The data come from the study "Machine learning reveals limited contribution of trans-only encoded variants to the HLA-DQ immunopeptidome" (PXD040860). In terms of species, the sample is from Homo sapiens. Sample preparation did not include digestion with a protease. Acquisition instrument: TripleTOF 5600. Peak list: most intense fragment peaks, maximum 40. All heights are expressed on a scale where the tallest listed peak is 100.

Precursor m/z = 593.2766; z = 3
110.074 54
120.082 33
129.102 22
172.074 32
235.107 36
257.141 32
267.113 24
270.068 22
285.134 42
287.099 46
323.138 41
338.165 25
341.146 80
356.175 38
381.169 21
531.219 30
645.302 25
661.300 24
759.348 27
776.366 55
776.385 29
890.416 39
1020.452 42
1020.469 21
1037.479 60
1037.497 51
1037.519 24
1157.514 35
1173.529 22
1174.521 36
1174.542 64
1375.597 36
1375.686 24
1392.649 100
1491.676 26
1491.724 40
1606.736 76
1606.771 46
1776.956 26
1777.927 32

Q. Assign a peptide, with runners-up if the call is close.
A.
1. GNDVAFHFNPRFNEN [99%]

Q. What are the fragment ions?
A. 1392.649: y11 | 1606.736: y13 | 1174.542: y9 | 1037.479: y8 | 776.366: y6 | 110.074: H immonium | 287.099: b3 | 1020.452: y8-NH3 | 285.134: internal FH | 1491.724: y12 | 890.416: y7 | 356.175: internal AFH | 1375.597: y11-NH3 | 1157.514: y9-NH3 | 120.082: F immonium | 172.074: b2 | 257.141: internal FH-CO | 759.348: y6-NH3 | 661.300: y10^2+ | 270.068: b3-NH3

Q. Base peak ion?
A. The ion y11 gives the peak at m/z 1392.649; it corresponds to the last 11 residues (AFHFNPRFNEN), charge 1+.